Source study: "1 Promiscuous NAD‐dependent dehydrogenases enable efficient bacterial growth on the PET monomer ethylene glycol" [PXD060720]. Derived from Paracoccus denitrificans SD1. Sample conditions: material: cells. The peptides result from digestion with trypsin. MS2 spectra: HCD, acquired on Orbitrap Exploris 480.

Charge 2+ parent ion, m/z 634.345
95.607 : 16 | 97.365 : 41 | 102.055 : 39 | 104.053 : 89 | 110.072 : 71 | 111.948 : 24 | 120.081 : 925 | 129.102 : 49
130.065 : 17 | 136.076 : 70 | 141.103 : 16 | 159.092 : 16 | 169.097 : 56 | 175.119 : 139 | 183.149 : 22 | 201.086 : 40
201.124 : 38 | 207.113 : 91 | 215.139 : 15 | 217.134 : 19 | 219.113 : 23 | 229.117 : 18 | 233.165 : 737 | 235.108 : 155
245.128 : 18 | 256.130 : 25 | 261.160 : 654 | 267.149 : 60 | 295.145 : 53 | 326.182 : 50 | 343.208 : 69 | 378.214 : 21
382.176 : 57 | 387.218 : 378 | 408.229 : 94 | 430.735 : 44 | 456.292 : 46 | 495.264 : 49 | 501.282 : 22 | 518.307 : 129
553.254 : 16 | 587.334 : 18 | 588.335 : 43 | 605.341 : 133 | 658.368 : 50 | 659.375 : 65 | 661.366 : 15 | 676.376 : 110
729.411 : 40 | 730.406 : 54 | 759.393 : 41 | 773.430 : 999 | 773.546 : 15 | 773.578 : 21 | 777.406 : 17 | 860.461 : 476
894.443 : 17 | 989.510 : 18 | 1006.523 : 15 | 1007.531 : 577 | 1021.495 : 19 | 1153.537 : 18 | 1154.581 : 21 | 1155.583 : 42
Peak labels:
773.430 y7
120.081 F immonium
233.165 a2
261.160 b2
1007.531 y9
860.461 y8
387.218 y7^2
235.108 internal FS
175.119 y1
605.341 y5
518.307 y4
676.376 y6
408.229 b3
207.113 internal FS-28
267.149 internal FF-28
382.176 internal FFS
169.097 internal PA
295.145 internal FF
658.368 y6-18
495.264 b4
430.735 y8^2
256.130 internal SPA
501.282 y4-17
378.214 y7-18^2
217.134 internal PF-28
587.334 y5-18
245.128 internal PF
989.510 y9-18
141.103 internal PA-28
Putative IDs: {"LFFSPASPFVR": 0.99}
Monoisotopic mass: 1266.6761 Da
Share of listed intensity explained: 83%
Source protein: Glutathione S-transferase, N-terminal domain (Pden_3535, A1B7W1)
Position in protein: 5-15
Protein's organism: Paracoccus denitrificans
Observed mass: 1266.675 Da
Residues whose order the peaks leave open: L1-F2, P8-V10